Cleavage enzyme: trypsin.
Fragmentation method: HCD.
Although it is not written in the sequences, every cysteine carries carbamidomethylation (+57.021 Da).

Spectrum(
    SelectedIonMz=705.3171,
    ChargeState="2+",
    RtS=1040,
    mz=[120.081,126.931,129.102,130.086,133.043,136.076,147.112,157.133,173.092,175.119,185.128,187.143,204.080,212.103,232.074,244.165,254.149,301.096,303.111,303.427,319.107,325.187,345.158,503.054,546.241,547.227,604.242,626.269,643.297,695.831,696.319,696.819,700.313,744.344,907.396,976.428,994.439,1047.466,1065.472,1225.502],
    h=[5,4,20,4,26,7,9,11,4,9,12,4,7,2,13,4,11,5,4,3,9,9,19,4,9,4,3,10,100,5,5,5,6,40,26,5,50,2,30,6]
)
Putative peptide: LACASYTPPCNR, high
Mass error: -2.2 ppm
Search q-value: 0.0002
Precursor neutral mass: 1408.620 Da
Order not fixed by the main ion series: L1-A2, P9-N11
Fragment assignments: 133.043 -> imm C(cam), 136.076 -> imm Y, 157.133 -> a(2), 175.119 -> y(1), 185.128 -> b(2), 204.080 -> AC-CO internal, 232.074 -> AC internal, 301.096 -> CAS-H2O internal, 303.111 -> ACA internal, 319.107 -> CAS internal, 345.158 -> b(3), 546.241 -> y(4), 626.269 -> y(5)-NH3, 643.297 -> y(5), 696.319 -> prec-H2O²⁺, 696.819 -> prec-H2O²⁺+i, 744.344 -> y(6), 907.396 -> y(7), 976.428 -> y(8)-H2O, 994.439 -> y(8), 1047.466 -> y(9)-H2O, 1065.472 -> y(9), 1225.502 -> y(10)